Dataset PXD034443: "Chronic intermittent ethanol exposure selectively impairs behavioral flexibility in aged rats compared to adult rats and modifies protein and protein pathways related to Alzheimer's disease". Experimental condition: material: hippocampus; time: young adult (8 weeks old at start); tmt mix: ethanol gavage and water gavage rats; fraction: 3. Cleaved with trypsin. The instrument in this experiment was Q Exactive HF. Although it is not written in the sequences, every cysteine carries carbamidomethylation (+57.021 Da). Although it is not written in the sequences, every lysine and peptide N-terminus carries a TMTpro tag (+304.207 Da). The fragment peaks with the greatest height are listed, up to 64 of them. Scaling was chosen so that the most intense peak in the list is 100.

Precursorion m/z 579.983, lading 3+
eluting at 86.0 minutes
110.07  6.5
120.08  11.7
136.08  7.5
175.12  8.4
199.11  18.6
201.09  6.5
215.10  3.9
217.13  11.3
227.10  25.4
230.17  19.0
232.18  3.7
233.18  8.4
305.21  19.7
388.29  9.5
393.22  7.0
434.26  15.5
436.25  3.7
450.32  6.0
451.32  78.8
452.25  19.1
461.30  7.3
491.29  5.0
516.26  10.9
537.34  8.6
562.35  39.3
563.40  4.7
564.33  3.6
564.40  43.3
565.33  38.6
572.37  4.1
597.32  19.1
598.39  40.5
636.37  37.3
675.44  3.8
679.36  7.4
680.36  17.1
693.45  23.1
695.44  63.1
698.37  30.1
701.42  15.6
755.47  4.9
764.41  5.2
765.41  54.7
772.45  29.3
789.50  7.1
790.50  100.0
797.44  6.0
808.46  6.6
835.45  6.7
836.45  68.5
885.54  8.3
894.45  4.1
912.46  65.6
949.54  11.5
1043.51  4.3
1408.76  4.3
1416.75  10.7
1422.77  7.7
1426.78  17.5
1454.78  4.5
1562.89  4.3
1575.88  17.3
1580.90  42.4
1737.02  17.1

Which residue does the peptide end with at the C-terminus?
Lysine, i.e. K.

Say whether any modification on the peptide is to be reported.
No reportable modification.

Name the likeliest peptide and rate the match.
EYTVDMPFK
P(correct): 0.99
Other contenders: none in contention

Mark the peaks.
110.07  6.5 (?)
120.08  11.7 (imm F)
136.08  7.5 (imm Y)
175.12  8.4 (?)
199.11  18.6 (?)
201.09  6.5 (?)
215.10  3.9 (?)
217.13  11.3 (?)
227.10  25.4 (?)
230.17  19.0 (?)
232.18  3.7 (?)
233.18  8.4 (?)
305.21  19.7 (whole tag)
388.29  9.5 (?)
393.22  7.0 (?)
434.26  15.5 (b1)
436.25  3.7 (?)
450.32  6.0 (?)
451.32  78.8 (y1)
452.25  19.1 (?)
461.30  7.3 (?)
491.29  5.0 (?)
516.26  10.9 (?)
537.34  8.6 (?)
562.35  39.3 (?)
563.40  4.7 (?)
564.33  3.6 (?)
564.40  43.3 (?)
565.33  38.6 (?)
572.37  4.1 (?)
597.32  19.1 (b2)
598.39  40.5 (y2)
636.37  37.3 (?)
675.44  3.8 (?)
679.36  7.4 (?)
680.36  17.1 (b3-H2O)
693.45  23.1 (?)
695.44  63.1 (y3)
698.37  30.1 (b3)
701.42  15.6 (?)
755.47  4.9 (?)
764.41  5.2 (?)
765.41  54.7 (?)
772.45  29.3 (?)
789.50  7.1 (?)
790.50  100.0 (?)
797.44  6.0 (b4)
808.46  6.6 (?)
835.45  6.7 (?)
836.45  68.5 (?)
885.54  8.3 (?)
894.45  4.1 (b5-H2O)
912.46  65.6 (b5)
949.54  11.5 (?)
1043.51  4.3 (b6)
1408.76  4.3 (?)
1416.75  10.7 (?)
1422.77  7.7 (?)
1426.78  17.5 (?)
1454.78  4.5 (?)
1562.89  4.3 (?)
1575.88  17.3 (?)
1580.90  42.4 (?)
1737.02  17.1 (?)
Further peaks fit a co-eluting peptide: M[Oxidation]IAEAIPELK [z=3] - y2 564.40, b2 565.33, b3 636.37, y3 693.45, b4 765.41, y4 790.50, b5 836.45, b6 949.54